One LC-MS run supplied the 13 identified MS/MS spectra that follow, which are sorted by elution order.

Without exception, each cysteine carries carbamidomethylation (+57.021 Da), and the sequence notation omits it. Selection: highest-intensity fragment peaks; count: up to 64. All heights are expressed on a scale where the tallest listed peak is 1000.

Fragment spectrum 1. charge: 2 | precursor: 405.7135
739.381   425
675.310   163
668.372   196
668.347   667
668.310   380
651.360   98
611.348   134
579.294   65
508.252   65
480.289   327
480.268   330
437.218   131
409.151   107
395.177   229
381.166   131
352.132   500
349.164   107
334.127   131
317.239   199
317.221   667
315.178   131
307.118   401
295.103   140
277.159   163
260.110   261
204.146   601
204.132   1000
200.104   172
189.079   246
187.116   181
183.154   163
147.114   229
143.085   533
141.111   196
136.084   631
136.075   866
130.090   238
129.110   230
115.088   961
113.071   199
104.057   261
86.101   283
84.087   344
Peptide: AAGMYLGK
Reliability: 99%
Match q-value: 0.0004
Fragment ions: 147.114 [y1] | 204.132 [y2] | 317.221 [y3] | 480.289 [y4] | 668.347 [y6] | 739.381 [y7] | 143.085 [b2] | 200.104 [b3] | 115.088 [a2] | 352.132 [int GMY] | 136.075 [imm. Y]

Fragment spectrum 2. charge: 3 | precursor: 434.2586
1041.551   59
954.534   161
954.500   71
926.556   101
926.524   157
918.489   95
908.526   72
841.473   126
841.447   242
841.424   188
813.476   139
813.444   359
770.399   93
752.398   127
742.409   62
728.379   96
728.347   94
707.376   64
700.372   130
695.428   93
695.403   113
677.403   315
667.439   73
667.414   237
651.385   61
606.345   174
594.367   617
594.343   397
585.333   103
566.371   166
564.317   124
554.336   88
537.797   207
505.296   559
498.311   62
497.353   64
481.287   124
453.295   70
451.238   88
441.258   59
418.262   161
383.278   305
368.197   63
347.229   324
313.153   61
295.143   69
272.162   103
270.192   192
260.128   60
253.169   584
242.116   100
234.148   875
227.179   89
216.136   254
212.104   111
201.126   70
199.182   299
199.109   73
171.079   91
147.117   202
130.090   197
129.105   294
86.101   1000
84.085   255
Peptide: LLRPNTTSALSK
Reliability: 99%
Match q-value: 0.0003
Fragment ions: 234.148 [y2] | 347.229 [y3] | 418.262 [y4] | 505.296 [y5] | 606.345 [y6] | 918.489 [y9] | 537.797 [y10^2] | 594.343 [y11^2] | 227.179 [b2] | 383.278 [b3] | 594.367 [b5] | 695.428 [b6] | 954.534 [b9] | 216.136 [y2-18] | 201.126 [y4-17^2] | 451.238 [y9-17^2] | 585.333 [y11-18^2] | 677.403 [b6-18] | 199.182 [a2] | 212.104 [int PN] | 270.192 [int LR] | 272.162 [int SAL] | 481.287 [int LRPN]

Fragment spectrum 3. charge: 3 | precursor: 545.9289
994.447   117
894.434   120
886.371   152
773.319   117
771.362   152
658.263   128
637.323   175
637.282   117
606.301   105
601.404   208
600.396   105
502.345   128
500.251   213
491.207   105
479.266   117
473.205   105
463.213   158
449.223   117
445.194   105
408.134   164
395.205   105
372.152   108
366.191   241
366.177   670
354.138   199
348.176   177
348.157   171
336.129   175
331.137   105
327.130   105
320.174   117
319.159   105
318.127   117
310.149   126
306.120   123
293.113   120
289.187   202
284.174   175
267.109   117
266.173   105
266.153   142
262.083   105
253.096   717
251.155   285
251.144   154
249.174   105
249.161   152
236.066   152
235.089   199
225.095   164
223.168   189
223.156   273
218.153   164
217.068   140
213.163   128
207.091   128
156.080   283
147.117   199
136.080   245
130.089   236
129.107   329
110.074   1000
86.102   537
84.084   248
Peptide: IDHLYEDLHSEHK
Reliability: 90%
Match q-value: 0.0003
Fragment ions: 284.174 [y2] | 500.251 [y4] | 319.159 [y5^2] | 366.177 [b3] | 479.266 [b4] | 130.089 [y1-17] | 395.205 [y3-18] | 110.074 [imm. H]

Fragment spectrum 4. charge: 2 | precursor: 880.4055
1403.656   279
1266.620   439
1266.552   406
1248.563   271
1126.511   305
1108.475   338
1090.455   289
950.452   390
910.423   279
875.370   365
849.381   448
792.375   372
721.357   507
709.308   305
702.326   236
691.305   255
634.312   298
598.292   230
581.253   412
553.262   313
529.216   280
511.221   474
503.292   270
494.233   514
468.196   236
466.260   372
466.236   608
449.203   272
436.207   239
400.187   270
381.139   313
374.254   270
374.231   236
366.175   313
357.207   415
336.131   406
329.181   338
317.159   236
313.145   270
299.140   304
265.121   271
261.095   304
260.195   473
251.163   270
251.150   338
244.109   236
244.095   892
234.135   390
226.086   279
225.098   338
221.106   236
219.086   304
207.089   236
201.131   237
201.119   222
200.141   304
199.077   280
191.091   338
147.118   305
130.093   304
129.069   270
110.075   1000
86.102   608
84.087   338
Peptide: GADIHSQTTQSMENIK
Reliability: 99%
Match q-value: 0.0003
Fragment ions: 260.195 [y2] | 503.292 [y4] | 634.312 [y5] | 721.357 [y6] | 950.452 [y8] | 1266.620 [y11] | 1403.656 [y12] | 702.326 [y12^2] | 244.095 [b3] | 494.233 [b5] | 1126.511 [b11] | 357.207 [y3-17] | 226.086 [b3-18] | 691.305 [b7-18] | 792.375 [b8-18] | 366.175 [int DIH]

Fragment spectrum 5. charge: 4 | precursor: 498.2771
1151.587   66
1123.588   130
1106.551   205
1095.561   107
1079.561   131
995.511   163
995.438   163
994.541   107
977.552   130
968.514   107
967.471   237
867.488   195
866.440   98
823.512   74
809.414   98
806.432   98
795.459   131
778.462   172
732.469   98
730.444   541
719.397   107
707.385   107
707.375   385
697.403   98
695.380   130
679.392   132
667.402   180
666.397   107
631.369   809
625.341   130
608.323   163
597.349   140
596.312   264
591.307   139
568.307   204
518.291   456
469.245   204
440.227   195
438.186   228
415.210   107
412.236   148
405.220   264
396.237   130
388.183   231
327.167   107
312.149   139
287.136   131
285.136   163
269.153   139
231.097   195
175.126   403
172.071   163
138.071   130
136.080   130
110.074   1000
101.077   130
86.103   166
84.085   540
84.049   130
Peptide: KGDRPAVVNGEHVIITER
Reliability: 90%
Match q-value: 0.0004
Fragment ions: 518.291 [y4] | 631.369 [y5] | 730.444 [y6] | 867.488 [y7] | 625.341 [b6] | 412.236 [b8^2] | 994.541 [b10] | 1123.588 [b11] | 287.136 [y2-17] | 388.183 [y3-17] | 440.227 [b4-17] | 608.323 [b6-17] | 707.385 [b7-17] | 1106.551 [b11-17] | 110.074 [imm. H]

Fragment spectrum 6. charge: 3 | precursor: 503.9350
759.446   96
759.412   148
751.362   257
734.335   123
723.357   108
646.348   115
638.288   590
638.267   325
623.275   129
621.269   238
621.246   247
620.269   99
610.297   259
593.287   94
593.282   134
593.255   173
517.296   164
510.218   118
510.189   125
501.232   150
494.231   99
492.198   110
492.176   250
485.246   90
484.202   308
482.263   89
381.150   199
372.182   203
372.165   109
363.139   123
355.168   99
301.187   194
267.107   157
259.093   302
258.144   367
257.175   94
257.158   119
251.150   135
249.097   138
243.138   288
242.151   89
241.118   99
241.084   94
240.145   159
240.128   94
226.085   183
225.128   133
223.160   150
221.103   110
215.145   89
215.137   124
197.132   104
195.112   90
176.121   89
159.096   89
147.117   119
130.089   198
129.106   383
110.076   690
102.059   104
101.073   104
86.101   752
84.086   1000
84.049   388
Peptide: KENEHIIEELQK
Reliability: 99%
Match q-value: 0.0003
Fragment ions: 517.296 [y4] | 646.348 [y5] | 759.412 [y6] | 258.144 [b2] | 372.182 [b3] | 501.232 [b4] | 638.288 [b5] | 751.362 [b6] | 130.089 [y1-17] | 257.158 [y2-18] | 241.118 [b2-17] | 355.168 [b3-17] | 484.202 [b4-17] | 620.269 [b5-18] | 621.269 [b5-17] | 734.335 [b6-17] | 610.297 [a5] | 363.139 [int NEH-18] | 381.150 [int NEH] | 494.231 [int NEHI] | 510.189 [int ENEH]

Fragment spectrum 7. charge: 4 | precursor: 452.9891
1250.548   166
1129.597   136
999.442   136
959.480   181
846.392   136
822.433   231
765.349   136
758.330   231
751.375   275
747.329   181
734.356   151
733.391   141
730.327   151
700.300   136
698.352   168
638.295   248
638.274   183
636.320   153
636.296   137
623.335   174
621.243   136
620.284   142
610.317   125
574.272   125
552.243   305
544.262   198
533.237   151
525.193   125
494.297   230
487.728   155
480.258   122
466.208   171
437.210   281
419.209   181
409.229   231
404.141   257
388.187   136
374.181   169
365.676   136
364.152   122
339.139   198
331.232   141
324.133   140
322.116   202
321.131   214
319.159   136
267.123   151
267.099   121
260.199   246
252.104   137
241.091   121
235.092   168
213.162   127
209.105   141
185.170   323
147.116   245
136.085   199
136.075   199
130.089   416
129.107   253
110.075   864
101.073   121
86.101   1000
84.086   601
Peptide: VLSNHEGLHAQEYAIK
Reliability: 99%
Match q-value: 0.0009
Fragment ions: 260.199 [y2] | 331.232 [y3] | 494.297 [y4] | 623.335 [y5] | 822.433 [y7] | 959.480 [y8] | 480.258 [y8^2] | 1129.597 [y10] | 698.352 [y12^2] | 213.162 [b2] | 130.089 [y1-17] | 733.391 [y6-18] | 136.075 [imm. Y]

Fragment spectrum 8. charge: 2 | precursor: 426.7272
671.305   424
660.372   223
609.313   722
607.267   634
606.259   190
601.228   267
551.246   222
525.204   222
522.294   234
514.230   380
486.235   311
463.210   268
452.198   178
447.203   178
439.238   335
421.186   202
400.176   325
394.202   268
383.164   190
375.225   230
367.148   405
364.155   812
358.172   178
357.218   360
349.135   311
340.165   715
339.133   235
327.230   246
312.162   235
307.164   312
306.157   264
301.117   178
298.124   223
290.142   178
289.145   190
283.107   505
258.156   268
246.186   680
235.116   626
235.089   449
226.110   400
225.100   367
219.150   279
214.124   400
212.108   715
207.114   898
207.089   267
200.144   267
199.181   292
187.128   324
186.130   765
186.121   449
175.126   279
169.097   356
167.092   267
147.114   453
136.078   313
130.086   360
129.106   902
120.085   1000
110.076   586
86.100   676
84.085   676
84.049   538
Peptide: SGVSFEVK
Reliability: 90%
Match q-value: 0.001
Fragment ions: 147.114 [y1] | 246.186 [y2] | 375.225 [y3] | 522.294 [y4] | 609.313 [y5] | 607.267 [b6] | 130.086 [y1-17] | 357.218 [y3-18]

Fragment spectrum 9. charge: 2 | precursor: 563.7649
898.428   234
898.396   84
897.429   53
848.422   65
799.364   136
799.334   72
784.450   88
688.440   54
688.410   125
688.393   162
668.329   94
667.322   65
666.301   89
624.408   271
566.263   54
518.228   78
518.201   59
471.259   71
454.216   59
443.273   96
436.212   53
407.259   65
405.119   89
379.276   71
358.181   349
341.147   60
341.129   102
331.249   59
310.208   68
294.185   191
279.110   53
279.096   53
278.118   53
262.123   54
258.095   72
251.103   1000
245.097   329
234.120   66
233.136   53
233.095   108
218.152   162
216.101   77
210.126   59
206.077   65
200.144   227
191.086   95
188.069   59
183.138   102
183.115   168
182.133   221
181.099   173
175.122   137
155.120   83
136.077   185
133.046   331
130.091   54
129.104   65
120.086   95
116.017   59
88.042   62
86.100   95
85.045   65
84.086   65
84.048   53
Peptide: DYCPM[+15.9949]LIAK
Reliability: 90%
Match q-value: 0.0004
Fragment ions: 218.152 [y2] | 688.410 [y6] | 848.422 [y7] | 279.096 [b2] | 624.408 [y6-64] | 251.103 [a2] | 358.181 [int PM[+15.9949]L] | 136.077 [imm. Y]

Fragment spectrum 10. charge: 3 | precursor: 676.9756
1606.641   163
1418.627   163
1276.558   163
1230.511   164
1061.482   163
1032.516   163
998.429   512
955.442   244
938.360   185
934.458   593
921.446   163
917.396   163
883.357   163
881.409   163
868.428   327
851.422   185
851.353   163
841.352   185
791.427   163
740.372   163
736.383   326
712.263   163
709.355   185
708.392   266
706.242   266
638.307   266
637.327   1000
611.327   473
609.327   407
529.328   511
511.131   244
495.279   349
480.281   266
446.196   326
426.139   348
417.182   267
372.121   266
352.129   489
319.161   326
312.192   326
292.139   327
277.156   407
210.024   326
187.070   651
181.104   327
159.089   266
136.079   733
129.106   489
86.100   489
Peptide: RHGATNVM[+15.9949]DYQEMGYLK
Reliability: 90%
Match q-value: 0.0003
Fragment ions: 480.281 [y4] | 611.327 [y5] | 740.372 [y6] | 868.428 [y7] | 637.327 [b6] | 319.161 [b6^2] | 736.383 [b7] | 998.429 [b9] | 1418.627 [b12] | 934.458 [b9-64] | 609.327 [a6] | 708.392 [a7] | 86.100 [imm. L/I] | 136.079 [imm. Y]

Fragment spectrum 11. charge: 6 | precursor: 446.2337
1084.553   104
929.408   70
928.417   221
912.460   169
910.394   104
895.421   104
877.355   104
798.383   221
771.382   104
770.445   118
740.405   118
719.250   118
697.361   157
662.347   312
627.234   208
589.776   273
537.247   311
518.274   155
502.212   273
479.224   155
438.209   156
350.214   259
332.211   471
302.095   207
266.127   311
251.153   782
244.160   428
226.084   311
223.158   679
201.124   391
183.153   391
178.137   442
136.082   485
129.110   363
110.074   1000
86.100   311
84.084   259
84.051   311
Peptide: HLVEYGVHQDVTPIATNTDGQHLK
Reliability: 90%
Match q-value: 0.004
Fragment ions: 697.361 [y6] | 912.460 [y8] | 1084.553 [y10] | 251.153 [b2] | 350.214 [b3] | 589.776 [b10^2] | 895.421 [y8-17] | 332.211 [b3-18] | 223.158 [a2] | 110.074 [imm. H]

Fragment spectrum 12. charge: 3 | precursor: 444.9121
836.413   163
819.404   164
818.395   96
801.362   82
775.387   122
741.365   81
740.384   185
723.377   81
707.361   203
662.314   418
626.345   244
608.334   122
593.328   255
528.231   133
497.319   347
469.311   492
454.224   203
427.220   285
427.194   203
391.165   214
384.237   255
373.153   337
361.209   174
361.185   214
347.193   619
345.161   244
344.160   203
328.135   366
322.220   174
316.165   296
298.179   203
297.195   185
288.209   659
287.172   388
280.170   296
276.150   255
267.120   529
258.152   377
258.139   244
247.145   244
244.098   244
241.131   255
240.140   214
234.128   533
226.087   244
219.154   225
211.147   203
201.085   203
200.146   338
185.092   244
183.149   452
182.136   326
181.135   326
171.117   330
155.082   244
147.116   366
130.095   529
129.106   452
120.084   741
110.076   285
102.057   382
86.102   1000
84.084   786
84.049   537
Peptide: KASPIENFVAEK
Reliability: 90%
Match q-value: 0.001
Fragment ions: 347.193 [y3] | 593.328 [y5] | 707.361 [y6] | 836.413 [y7] | 287.172 [b3] | 626.345 [b6] | 740.384 [b7] | 818.395 [y7-18] | 819.404 [y7-17] | 608.334 [b6-18] | 723.377 [b7-17]

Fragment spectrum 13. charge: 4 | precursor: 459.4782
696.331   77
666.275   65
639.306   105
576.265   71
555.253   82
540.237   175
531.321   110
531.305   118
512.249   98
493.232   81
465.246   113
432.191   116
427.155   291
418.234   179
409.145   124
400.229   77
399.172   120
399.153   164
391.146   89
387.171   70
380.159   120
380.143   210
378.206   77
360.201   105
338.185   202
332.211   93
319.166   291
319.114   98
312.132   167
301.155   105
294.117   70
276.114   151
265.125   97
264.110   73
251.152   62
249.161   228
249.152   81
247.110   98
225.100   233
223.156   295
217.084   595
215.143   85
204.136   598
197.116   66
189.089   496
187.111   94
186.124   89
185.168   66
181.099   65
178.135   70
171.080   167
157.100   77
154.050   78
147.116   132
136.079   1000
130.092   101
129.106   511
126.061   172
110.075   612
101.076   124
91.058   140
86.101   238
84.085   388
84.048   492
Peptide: SEYITQGVDSSHIVDGK
Reliability: 99%
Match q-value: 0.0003
Fragment ions: 147.116 [y1] | 204.136 [y2] | 319.166 [y3] | 418.234 [y4] | 531.321 [y5] | 378.206 [y7^2] | 217.084 [b2] | 380.143 [b3] | 493.232 [b4] | 186.124 [y2-18] | 187.111 [y2-17] | 301.155 [y3-18] | 400.229 [y4-18] | 576.265 [b5-18] | 189.089 [a2] | 312.132 [int SSH] | 338.185 [int SHI] | 465.246 [int HIVD] | 110.075 [imm. H] | 136.079 [imm. Y]

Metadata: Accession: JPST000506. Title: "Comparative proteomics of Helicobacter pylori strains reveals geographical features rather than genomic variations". Proteins were cut into peptides with trypsin.